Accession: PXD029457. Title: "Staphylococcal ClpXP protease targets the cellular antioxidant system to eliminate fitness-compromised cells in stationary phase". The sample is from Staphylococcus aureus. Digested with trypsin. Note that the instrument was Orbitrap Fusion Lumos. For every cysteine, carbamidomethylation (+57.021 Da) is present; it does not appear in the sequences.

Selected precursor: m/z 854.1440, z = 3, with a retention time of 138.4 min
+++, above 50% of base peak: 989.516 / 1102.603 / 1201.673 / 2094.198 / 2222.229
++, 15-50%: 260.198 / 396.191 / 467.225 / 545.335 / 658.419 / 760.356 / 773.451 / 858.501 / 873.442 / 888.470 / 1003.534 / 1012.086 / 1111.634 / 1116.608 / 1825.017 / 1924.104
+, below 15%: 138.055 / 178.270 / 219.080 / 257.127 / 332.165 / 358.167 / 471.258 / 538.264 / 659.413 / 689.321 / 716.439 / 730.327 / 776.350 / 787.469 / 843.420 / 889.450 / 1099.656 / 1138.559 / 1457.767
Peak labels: 1825.017 = y17, 1924.104 = y18, 1012.086 = y19++, 2094.198 = y20, 2222.229 = y22, 1111.634 = y22++, 396.191 = b5, 467.225 = b6, 538.264 = b7
Putative peptide: (pyro)-QAGVGAAVVAELSERAILSLEAPIGR, possible
Observed mass: 2559.410 Da